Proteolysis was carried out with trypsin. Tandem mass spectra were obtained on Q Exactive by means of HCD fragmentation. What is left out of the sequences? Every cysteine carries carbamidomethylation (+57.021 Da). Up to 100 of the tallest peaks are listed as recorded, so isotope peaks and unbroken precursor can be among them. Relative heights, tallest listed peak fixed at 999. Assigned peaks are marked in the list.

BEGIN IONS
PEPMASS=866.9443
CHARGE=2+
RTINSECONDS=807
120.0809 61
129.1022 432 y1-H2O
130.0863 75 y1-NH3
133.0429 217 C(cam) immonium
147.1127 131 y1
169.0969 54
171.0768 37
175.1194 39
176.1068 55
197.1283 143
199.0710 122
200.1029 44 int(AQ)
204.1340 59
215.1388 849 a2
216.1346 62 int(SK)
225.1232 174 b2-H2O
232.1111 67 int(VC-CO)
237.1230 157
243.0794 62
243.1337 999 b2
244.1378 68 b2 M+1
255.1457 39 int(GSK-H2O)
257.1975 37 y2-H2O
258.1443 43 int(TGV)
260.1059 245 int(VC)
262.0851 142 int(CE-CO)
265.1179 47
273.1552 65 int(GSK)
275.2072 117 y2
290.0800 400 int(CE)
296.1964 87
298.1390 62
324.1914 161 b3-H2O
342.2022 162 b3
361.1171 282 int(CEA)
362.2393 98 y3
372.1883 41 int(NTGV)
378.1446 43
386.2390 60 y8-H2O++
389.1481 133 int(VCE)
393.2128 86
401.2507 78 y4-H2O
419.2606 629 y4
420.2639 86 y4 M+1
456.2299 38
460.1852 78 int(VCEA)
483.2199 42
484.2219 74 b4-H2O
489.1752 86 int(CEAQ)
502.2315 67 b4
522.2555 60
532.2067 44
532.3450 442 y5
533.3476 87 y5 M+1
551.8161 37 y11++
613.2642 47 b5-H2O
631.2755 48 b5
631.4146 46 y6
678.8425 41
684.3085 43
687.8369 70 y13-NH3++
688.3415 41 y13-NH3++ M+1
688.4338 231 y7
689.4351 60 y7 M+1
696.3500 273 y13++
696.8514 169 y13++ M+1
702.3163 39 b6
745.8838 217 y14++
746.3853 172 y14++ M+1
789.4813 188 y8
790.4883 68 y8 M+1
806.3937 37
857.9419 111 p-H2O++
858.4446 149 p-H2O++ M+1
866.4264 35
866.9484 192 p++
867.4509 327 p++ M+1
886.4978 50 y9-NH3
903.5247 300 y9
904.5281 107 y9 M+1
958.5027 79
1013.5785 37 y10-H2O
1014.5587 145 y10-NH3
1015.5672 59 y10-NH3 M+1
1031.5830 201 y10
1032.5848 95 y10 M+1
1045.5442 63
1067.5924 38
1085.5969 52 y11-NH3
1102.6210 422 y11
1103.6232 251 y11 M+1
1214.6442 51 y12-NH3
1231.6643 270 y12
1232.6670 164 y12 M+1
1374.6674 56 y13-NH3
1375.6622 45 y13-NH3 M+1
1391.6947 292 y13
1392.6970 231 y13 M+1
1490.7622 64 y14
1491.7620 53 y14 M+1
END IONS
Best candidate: ELVCEAQNTGVIGSKK, probability 90%
Formula: C72H125N21O26S; Mass error: -4.9 ppm; Share of listed intensity explained: 88%; Backbone bonds with an ion: 14 of 15